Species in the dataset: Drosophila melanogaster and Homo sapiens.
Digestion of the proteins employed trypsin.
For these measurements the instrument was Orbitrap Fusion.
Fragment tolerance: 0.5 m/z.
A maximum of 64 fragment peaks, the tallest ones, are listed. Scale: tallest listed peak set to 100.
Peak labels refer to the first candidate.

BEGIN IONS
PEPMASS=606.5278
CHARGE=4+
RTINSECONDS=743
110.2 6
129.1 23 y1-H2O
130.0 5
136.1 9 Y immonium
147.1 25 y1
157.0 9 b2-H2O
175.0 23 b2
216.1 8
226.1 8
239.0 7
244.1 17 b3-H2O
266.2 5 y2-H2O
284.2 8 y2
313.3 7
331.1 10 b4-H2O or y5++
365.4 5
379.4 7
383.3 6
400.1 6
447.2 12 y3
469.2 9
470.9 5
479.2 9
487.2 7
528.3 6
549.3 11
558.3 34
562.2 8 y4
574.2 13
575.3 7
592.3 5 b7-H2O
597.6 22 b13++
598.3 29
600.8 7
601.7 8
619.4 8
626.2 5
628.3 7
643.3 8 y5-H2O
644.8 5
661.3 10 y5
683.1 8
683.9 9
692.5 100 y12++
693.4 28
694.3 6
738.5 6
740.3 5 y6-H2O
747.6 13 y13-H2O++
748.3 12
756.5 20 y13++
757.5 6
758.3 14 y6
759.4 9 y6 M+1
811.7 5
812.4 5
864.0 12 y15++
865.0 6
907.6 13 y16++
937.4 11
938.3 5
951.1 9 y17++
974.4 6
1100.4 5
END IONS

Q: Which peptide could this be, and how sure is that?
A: SSSSSSSSSQQPGRPSMPVDYHK
Estimated probability: 99%

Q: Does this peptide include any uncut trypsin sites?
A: None present.

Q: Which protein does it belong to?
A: Cyclin-T (CycT, O96433, Drosophila melanogaster), residues 441 to 463 (not unique: other genes encoding it, 1).

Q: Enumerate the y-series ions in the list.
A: y1, y2, y3, y4, y5, y6, y12, y13, y15, y16 and y17.